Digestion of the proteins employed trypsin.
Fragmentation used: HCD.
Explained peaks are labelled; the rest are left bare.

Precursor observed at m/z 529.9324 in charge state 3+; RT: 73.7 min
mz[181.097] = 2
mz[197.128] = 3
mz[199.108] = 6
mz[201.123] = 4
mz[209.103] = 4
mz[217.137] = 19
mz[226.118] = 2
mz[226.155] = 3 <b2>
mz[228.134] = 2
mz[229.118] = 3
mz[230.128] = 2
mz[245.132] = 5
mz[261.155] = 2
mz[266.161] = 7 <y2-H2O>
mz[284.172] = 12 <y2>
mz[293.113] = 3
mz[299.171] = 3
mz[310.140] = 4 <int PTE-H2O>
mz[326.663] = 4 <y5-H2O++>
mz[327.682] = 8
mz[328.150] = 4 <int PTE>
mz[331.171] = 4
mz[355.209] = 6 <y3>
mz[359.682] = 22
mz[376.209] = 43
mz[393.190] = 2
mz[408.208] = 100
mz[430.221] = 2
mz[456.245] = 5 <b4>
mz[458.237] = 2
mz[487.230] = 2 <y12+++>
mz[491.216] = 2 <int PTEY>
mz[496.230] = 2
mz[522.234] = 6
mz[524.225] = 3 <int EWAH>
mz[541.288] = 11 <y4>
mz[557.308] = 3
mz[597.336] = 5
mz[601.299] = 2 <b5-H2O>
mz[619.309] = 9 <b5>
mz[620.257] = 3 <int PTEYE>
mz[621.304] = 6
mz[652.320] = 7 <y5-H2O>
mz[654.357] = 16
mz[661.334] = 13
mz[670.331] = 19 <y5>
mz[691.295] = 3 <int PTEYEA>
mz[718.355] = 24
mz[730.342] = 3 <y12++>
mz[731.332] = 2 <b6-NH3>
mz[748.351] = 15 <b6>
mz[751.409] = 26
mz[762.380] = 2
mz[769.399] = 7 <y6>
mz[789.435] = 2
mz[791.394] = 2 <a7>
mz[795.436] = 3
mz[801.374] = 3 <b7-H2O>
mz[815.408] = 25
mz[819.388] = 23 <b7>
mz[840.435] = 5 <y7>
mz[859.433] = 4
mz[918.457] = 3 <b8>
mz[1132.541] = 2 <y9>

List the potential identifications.
- KPTEYEAVEWAHK (high, 99%)
Looks chimeric with: IMPPVEAM(ox)R (2+, m/z 530.27): b2 (245.132) | y3 (393.190) | y4 (522.234) | y5 (621.304) | y6 (718.355) | y7 (815.408)